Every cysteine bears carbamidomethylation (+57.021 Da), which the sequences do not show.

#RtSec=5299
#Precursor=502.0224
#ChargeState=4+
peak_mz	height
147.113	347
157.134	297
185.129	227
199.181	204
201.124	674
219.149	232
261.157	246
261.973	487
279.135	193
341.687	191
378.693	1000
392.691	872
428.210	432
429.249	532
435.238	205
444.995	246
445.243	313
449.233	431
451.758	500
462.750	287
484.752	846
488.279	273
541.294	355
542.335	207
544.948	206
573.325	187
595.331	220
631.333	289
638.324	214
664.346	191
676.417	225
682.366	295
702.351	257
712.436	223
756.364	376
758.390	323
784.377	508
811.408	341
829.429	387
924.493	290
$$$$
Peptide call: IDDRFHLAILEGHNINK
Chance of being right: 99%
Monoisotopic mass: 2004.0541 Da
Precursor mass error: +3.2 ppm
Intensity explained: 52%
Cleavages seen: 11 of 16
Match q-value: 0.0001
Measured neutral mass: 2004.060 Da
Order not fixed by the main ion series: D3-H6, G12-H13, N14-I15
Assigned peaks: y1 = 147.113, LA-CO internal = 157.134, LA internal = 185.129, a2 = 201.124, y2 = 261.157, y6^2+ = 341.687, b6^2+ = 392.691, y15^4+ = 444.995, y15^4+ isotope = 445.243, b7^2+ = 449.233, y8^2+ = 462.750, b8^2+ = 484.752, y4 = 488.279, b9^2+ = 541.294, y16^3+ = 631.333, y6 = 682.366, b6 = 784.377, y7 = 811.408, y8 = 924.493

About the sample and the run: Sample organism: Saccharomyces cerevisiae. Sample details: treatment: anti-FLAG pull-down (bait Xrn1-FLAG); extract: SDS-PAGE in-gel tryptic digest. The peptides result from digestion with trypsin. Which instrument and fragmentation? Q Exactive and HCD.